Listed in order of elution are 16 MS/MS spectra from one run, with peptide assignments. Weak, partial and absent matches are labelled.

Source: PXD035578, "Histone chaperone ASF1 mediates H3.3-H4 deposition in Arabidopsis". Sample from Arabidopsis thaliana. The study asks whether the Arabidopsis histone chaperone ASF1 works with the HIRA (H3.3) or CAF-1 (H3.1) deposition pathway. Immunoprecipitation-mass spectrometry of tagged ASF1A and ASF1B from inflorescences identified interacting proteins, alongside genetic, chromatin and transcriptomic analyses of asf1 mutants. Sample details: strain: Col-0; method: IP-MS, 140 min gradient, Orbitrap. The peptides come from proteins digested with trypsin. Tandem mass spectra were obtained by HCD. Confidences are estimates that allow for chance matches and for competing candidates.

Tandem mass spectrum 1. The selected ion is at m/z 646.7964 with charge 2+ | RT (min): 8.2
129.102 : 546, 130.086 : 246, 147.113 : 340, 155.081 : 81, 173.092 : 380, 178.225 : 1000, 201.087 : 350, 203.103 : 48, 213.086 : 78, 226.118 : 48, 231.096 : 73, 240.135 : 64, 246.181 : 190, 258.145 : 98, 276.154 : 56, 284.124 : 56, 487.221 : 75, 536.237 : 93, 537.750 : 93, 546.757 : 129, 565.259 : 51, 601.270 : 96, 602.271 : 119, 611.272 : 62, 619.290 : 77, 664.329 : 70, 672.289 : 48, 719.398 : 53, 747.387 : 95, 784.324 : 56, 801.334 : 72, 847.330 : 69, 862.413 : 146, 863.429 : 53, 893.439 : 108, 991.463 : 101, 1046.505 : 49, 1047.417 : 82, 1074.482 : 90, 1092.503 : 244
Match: no peptide assigned

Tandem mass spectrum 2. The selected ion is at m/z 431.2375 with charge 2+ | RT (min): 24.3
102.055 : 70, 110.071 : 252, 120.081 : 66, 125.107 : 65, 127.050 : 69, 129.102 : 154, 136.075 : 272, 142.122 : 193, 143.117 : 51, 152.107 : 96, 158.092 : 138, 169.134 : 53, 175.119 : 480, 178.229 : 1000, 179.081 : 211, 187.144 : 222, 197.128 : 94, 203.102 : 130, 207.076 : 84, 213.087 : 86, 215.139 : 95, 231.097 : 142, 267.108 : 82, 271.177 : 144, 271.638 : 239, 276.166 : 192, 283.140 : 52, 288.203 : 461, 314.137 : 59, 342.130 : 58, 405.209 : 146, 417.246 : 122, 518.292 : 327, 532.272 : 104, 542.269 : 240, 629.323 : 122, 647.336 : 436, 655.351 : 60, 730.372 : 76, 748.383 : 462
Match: LTETELR, probability 0.95
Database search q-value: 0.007
Matched peaks:
175.119 → y1
748.383 → y6
288.203 → y2
647.336 → y5
518.292 → y4
187.144 → a2
271.177 → y2-NH3
231.097 → TE internal
158.092 → y1-NH3
203.102 → TE-CO internal
417.246 → y3
629.323 → y5-H2O
215.139 → b2
197.128 → b2-H2O
213.087 → TE-H2O internal
730.372 → y6-H2O
102.055 → imm E

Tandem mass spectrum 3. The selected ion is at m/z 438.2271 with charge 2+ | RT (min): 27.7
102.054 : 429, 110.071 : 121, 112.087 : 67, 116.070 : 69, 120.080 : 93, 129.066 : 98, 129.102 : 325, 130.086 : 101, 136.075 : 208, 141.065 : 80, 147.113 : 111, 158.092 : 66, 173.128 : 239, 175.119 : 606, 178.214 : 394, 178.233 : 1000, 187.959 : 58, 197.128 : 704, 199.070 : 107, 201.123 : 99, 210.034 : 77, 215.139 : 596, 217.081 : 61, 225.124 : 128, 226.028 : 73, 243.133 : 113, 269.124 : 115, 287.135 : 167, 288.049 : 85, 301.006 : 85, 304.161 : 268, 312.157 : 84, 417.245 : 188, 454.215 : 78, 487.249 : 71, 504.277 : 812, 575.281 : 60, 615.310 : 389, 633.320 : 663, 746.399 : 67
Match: ELESLER, probability 0.98
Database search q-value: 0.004
Matched peaks:
504.277 → y4
633.320 → y5
175.119 → y1
215.139 → a2
102.054 → a1
615.310 → y5-H2O
304.161 → y2
173.128 → SL-CO internal
417.245 → y3
287.135 → y2-NH3
225.124 → b2-H2O
243.133 → b2
199.070 → ES-H2O internal
201.123 → SL internal
487.249 → y4-NH3
746.399 → y6
112.087 → imm R-NH3
158.092 → y1-NH3
217.081 → ES internal

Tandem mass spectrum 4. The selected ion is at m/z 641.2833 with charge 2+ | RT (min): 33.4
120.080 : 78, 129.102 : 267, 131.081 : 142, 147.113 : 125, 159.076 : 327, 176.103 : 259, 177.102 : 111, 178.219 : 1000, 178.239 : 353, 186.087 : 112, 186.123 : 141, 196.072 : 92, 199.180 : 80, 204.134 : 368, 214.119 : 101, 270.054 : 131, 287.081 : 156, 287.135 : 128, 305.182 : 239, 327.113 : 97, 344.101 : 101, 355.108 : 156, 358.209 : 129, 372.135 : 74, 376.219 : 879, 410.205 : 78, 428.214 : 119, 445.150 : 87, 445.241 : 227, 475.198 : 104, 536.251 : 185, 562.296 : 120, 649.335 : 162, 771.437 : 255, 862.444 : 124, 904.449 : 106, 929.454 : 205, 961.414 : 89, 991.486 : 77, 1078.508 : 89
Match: unknown

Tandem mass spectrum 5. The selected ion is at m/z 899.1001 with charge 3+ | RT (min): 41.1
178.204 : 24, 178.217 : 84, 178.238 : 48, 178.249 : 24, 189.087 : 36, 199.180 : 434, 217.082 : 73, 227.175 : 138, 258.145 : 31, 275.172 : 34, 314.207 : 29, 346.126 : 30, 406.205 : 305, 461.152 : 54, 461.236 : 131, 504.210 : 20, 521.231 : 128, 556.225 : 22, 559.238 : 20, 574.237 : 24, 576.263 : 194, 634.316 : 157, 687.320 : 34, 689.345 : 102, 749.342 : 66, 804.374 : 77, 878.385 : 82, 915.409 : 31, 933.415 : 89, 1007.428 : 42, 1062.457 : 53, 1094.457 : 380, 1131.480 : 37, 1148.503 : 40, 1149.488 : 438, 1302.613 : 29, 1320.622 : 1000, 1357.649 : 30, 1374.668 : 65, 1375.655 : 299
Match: no peptide assigned

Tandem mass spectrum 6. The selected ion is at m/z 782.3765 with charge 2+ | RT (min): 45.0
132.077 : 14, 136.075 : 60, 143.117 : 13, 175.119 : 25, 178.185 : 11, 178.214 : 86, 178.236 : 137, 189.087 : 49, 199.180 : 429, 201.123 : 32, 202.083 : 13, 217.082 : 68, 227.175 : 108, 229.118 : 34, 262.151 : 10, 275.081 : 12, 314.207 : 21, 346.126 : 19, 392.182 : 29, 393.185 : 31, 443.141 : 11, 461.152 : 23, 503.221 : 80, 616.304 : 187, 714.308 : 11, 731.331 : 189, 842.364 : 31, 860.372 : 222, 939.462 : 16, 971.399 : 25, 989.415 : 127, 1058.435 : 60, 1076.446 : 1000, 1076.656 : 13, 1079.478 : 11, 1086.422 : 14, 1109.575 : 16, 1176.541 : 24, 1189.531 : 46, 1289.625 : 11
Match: no reliable match

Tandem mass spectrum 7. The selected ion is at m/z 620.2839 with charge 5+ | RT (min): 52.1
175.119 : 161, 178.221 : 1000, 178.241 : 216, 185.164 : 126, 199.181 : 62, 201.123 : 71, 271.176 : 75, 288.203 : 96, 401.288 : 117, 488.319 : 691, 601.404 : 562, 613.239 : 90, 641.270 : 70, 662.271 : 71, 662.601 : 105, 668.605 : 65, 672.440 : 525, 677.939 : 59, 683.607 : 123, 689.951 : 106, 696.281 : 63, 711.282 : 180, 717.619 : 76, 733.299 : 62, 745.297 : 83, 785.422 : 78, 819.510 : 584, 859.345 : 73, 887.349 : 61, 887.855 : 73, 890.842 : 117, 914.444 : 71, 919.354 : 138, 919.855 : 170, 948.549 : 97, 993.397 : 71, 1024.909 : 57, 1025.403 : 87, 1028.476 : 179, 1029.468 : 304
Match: no confident match

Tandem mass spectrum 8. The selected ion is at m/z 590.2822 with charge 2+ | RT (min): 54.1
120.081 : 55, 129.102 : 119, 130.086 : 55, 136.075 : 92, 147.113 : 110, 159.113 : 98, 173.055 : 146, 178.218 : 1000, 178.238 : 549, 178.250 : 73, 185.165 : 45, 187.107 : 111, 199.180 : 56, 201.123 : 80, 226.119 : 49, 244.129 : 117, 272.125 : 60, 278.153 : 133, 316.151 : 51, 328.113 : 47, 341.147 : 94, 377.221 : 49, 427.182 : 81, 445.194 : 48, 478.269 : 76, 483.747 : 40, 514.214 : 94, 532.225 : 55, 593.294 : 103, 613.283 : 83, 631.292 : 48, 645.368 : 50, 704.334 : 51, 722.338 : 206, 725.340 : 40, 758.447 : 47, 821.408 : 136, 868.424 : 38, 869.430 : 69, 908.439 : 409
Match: no reliable match

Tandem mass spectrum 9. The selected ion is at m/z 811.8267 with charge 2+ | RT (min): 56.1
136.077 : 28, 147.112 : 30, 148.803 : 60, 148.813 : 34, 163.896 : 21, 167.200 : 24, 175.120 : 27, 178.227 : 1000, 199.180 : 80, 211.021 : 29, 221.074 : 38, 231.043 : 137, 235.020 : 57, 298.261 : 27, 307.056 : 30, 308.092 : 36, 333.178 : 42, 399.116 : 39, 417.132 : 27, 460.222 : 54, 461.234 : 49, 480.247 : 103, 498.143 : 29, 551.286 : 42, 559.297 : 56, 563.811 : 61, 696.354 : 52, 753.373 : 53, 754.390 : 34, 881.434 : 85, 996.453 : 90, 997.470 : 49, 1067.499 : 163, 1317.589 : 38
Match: none found

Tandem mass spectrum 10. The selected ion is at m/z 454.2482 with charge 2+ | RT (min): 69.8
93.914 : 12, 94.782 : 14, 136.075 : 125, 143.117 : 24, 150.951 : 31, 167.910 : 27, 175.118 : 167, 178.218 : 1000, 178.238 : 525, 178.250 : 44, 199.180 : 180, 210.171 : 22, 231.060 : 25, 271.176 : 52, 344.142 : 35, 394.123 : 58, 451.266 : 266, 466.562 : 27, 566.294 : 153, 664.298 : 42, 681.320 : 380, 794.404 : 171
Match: LLDDYLR, probability 0.85
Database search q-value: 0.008
Matched peaks:
681.320 → y5
451.266 → y3
199.180 → a2
794.404 → y6
175.118 → y1
566.294 → y4
136.075 → imm Y
394.123 → DDY internal
271.176 → y2-NH3
664.298 → y5-NH3
344.142 → LDD internal
231.060 → DD internal

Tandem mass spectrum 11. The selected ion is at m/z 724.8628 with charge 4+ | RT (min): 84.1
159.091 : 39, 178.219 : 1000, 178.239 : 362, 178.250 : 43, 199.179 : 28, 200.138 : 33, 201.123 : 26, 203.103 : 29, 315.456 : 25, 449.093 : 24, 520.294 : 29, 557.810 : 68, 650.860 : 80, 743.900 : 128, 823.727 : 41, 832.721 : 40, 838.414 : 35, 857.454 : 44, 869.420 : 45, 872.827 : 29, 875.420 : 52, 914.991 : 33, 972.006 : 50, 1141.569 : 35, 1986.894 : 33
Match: AAIQTMSNHNDQVWSVAFRPPGGTGVR, probability 0.90
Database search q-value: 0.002
Matched peaks:
743.900 → y14++
650.860 → y13++
557.810 → y11++
972.006 → y18++
857.454 → y16++
159.091 → imm W
838.414 → y23+++
914.991 → y17++

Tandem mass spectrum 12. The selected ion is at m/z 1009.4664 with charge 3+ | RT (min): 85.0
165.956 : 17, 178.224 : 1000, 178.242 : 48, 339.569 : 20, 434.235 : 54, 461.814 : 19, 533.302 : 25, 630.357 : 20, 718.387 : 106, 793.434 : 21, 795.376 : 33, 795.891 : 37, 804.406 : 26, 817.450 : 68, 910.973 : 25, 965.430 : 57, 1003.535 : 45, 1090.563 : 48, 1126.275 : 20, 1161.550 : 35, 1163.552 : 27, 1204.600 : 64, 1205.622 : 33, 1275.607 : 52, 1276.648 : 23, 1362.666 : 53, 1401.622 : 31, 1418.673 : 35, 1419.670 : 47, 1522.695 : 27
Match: none found

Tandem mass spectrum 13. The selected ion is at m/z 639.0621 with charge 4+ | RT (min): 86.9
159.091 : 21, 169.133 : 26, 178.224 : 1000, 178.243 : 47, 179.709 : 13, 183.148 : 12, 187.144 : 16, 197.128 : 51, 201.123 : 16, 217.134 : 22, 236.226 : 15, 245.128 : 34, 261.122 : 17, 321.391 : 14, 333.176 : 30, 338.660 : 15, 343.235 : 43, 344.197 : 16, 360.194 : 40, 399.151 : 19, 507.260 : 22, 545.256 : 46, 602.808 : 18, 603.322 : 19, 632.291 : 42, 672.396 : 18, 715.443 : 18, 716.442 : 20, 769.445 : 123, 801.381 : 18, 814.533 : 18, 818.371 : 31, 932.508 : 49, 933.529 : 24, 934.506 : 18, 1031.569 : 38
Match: LKQDLPGHADEVFAVDWSPDGEK, probability 0.60
Matched peaks:
545.256 → y5
632.291 → y6
818.371 → y7
333.176 → y3
159.091 → imm W
602.808 → b11++

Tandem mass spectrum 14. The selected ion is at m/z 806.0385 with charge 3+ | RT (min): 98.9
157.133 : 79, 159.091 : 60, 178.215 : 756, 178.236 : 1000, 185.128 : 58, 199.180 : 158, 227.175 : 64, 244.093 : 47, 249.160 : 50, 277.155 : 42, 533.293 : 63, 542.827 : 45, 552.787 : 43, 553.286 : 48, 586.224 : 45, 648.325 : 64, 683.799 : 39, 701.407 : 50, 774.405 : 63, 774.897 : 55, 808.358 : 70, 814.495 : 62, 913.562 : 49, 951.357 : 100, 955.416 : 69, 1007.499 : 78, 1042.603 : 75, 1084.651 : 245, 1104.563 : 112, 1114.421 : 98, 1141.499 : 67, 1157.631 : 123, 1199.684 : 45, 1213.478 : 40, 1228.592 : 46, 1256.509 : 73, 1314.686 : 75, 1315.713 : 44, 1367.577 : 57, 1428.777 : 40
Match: not identified

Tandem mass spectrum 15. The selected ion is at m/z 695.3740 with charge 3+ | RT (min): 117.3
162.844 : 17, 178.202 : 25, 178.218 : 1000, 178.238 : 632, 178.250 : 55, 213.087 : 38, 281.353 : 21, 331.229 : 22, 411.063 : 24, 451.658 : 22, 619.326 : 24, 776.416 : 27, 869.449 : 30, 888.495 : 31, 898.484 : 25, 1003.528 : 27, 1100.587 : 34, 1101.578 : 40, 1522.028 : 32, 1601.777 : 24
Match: unknown

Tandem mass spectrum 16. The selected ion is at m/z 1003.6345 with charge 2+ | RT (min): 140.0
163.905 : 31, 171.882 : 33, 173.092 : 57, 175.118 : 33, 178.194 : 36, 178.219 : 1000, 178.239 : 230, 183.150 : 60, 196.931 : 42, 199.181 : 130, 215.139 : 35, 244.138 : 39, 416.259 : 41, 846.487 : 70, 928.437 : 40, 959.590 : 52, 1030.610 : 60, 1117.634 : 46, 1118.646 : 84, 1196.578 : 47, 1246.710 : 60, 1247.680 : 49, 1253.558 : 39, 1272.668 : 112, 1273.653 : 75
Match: none found